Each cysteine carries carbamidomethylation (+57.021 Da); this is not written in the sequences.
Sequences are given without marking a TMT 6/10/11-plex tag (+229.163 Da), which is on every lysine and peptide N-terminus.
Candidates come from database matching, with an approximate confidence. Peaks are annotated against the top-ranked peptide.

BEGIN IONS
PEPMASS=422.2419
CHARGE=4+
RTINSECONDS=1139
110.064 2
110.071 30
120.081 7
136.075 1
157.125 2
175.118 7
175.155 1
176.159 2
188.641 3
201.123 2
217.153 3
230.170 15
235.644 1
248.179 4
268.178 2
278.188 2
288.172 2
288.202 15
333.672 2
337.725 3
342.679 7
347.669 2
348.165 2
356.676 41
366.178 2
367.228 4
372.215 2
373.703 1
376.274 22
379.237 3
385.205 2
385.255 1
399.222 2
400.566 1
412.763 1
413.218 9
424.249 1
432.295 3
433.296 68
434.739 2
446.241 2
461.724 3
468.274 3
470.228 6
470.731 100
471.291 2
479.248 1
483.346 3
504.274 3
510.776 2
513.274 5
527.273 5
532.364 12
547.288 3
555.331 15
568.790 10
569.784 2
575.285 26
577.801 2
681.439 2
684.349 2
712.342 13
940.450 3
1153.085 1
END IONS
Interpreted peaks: 376.274 -> y1+ +K | 188.641 -> y1++ | 433.296 -> y2+ +G | 217.153 -> y2++ | 532.364 -> y3+ +V | 446.241 -> b2+ +ES | 575.285 -> b3+ +E | 712.342 -> b4+ +H | 356.676 -> b4++ | 413.218 -> b5++ +L | 940.450 -> b6+ +D | 470.731 -> b6++ | 527.273 -> b7++ +I | 577.801 -> b8++ +T | 347.669 -> b4-H2O++ | 461.724 -> b6-H2O++ | 568.790 -> b8-H2O++ | 547.288 -> a3+ | 684.349 -> a4+ | 201.123 -> internal-TV | 366.178 -> internal-HLD | 110.071 -> immonium H | 230.170 -> cleaved tag
What it could be:
  ESEHLDITVGK | confident
Calculated monoisotopic mass: 1684.9401 Da
Precursor error: -1.0 ppm
Backbone bonds with an ion: 9 of 10
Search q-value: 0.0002
Taxon: Gallus gallus

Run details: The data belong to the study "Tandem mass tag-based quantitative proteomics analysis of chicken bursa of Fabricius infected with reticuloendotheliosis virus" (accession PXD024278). Species sampled: Gallus gallus. Bursa ground in liquid nitrogen, TCA/acetone precipitation, SDS lysis, trypsin digestion, TMT labelling and pooling, high-pH reversed-phase fractionation into 6 fractions; nanoLC (EASY-nLC 1000) Q Exactive Plus DDA. Recorded for this sample: strain: specific-pathogen-free chicken; material: bursa of Fabricius; fraction: 5. Enzyme used for proteolysis: trypsin. Fragmentation was carried out by HCD, with Q Exactive Plus as the instrument.